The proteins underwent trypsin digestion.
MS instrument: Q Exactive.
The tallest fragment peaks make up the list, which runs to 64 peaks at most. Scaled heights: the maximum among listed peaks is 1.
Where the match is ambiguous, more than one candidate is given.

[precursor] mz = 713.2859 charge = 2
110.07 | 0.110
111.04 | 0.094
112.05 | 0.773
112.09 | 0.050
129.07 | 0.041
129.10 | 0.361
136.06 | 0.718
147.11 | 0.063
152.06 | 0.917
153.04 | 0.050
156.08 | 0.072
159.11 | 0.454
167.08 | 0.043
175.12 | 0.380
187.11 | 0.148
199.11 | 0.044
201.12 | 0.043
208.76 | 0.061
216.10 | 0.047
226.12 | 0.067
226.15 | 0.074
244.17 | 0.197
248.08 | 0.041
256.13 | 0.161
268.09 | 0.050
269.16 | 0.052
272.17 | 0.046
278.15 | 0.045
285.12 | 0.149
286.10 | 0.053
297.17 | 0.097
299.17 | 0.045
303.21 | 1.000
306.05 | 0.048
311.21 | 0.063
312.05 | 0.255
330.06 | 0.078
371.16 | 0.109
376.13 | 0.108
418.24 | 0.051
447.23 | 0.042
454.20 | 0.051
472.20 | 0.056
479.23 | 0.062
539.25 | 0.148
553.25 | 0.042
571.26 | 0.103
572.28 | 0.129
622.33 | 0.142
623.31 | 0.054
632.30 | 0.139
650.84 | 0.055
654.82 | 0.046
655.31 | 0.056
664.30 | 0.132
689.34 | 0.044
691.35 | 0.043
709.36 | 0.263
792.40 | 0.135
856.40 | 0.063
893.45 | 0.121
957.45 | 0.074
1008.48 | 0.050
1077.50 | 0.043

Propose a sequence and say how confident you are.
SVS(+79.97)DTM(+15.99)SGFDKR, 99%

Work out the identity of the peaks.
  303.21 y2
  159.11 a2
  175.12 y1
  709.36 y6
  256.13 b3-H3PO4
  187.11 b2
  622.33 y5
  792.40 y7-CH4SO
  664.30 prec-H3PO4++
  893.45 y8-CH4SO
  371.16 b4-H3PO4
  571.26 y10-H3PO4++
  957.45 y8
  856.40 y7
  479.23 y8++
  472.20 b5-H3PO4
  418.24 y3
  1008.48 y9-CH4SO
  112.09 immonium R-NH3
  691.35 y6-H2O
  447.23 y8-CH4SO++